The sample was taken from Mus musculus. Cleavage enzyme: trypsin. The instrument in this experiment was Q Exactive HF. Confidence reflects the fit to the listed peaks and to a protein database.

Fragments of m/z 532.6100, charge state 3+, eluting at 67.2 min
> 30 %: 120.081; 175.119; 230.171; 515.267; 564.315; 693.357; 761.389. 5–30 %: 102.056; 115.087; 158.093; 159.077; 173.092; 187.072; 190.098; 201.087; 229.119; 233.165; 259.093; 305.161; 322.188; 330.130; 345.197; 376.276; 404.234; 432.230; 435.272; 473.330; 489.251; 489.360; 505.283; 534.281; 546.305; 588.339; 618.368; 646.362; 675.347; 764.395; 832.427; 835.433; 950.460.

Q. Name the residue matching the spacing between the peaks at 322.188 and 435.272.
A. The spacing of 113.084 matches leucine or isoleucine (L/I), whose residue mass is 113.084.

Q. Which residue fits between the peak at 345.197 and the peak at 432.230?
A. A gap of 87.033 fits serine (S), residue mass 87.032.

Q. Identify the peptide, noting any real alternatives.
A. (tmt)-DSTLDAAEEIFR
Confidence: 99%

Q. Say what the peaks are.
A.
y1+: 175.119
y2+: 322.188
y3+: 435.272
y4+: 564.315
y5+: 693.357
y6+: 764.395
y7+: 835.433
y8+: 950.460
b1+: 345.197
b2+: 432.230
b4+: 646.362
b5+: 761.389
b6+: 832.427
y1-NH3+: 158.093
y2-NH3+: 305.161
y4-H2O+: 546.305
y5-H2O+: 675.347
b3-H2O+: 515.267
a2+: 404.234
a3+: 505.283
a4+: 618.368
int DA-CO: 159.077
int AE-CO: 173.092
int DA: 187.072
int AE: 201.087
int LD: 229.119
int EE: 259.093
int AEE: 330.130
E immonium: 102.056
F immonium: 120.081
intact tag: 230.171

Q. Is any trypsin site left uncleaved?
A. Count: 0.

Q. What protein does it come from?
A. Kynurenine--oxoglutarate transaminase 3 (Kyat3, Q71RI9), residues 437 to 448.

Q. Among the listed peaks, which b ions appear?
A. b1, b2, b4, b5 and b6.